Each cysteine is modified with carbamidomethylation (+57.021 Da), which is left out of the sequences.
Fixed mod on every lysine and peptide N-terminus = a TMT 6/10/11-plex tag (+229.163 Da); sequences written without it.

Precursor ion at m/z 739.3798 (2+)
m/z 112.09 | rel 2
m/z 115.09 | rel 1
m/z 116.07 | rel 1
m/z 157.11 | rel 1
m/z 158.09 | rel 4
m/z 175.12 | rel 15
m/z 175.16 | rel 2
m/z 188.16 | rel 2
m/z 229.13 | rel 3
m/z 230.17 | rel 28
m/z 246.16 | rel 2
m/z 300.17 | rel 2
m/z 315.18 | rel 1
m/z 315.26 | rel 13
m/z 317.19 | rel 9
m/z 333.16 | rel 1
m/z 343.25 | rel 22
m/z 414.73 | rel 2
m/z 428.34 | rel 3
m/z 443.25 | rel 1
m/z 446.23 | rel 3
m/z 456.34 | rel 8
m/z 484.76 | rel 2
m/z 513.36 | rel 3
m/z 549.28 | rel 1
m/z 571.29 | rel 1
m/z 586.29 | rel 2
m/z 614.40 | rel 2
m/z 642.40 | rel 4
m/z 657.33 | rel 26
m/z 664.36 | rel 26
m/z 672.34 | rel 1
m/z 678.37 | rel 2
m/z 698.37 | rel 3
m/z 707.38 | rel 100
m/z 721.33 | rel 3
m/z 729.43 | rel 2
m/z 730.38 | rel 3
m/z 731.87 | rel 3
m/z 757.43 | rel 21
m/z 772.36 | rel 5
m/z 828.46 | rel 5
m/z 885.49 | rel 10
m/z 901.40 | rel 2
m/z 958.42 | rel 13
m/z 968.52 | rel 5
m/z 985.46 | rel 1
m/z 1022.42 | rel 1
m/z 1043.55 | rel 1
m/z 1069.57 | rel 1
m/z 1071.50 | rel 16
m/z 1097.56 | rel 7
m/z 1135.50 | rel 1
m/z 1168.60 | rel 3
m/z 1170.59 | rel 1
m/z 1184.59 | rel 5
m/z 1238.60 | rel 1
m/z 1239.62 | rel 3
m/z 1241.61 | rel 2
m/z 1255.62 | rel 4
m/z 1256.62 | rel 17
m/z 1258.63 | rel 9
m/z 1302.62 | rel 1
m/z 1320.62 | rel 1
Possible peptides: {"LLGEDAGM(ox)EAAR": 0.99}
Mods: oxidation on M8; Elemental formula: C58[13C]4H105N16[15N]O22S; Precursor mass error: +0.3 ppm; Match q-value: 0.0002; Protein: Intraflagellar transport protein 122 homolog (IFT122, H9CTG6); Residues: 1063-1074; Organism: Chlamydomonas reinhardtii; Order taken from the database: none
Peak labels: 707.38 (parent-64^2+); 230.17 (tag ion); 657.33 (y7-64); 343.25 (b1); 757.43 (b5); 1071.50 (y11-64); 175.12 (y1); 315.26 (a1); 958.42 (y10-64); 885.49 (b7); 317.19 (y3); 456.34 (b2); 1097.56 (b9-64); 968.52 (b8-64); 828.46 (b6); 772.36 (y8-64); 642.40 (b4); 158.09 (y1-17); 446.23 (y4); 1168.60 (b10-64); 721.33 (y7); 513.36 (b3); 229.13 (y2-17); 428.34 (a2); 730.38 (parent-18^2+); 614.40 (a4); 300.17 (y3-17); 586.29 (y6-64); 729.43 (a5); 901.40 (y9-64); 246.16 (y2); 112.09 (imm. R-17); 1022.42 (y10); 1135.50 (y11); 157.11 (y1-18)

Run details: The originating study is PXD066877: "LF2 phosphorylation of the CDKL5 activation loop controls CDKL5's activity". Derived from Chlamydomonas reinhardtii. Digestion of the proteins employed trypsin. The peptide ions were fragmented by HCD.